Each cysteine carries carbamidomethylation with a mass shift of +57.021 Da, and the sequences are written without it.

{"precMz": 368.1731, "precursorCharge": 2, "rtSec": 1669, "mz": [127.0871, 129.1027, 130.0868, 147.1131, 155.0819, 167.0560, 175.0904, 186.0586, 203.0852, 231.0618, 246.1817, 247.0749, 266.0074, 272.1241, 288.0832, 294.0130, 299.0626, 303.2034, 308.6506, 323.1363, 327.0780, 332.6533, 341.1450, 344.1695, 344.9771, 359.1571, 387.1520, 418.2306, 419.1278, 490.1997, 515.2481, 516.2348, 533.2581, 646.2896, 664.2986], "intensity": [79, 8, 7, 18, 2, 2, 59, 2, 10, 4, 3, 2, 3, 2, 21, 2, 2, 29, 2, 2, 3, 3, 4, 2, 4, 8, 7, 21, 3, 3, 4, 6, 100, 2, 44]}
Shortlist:
* AMDDGVK (confident)
Mods: none | Elemental formula: C29H50N8O12S | Share of listed intensity explained: 74% | Residues the ladder does not order: none
Peaks accounted for: 147.1131: y(1), 246.1817: y(2), 303.2034: y(3), 418.2306: y(4), 533.2581: y(5), 664.2986: y(6), 332.6533: y(6)(2+), 203.0852: b(2), 129.1027: y(1)-H2O, 130.0868: y(1)-NH3, 515.2481: y(5)-H2O, 516.2348: y(5)-NH3, 646.2896: y(6)-H2O, 175.0904: a(2), 231.0618: int. DD, 247.0749: int. MD, 272.1241: int. DGV, 288.0832: int. DDG, 387.1520: int. DDGV

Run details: Origin (species): Homo sapiens. The peptides result from digestion with trypsin. The experiment used HCD for fragmentation.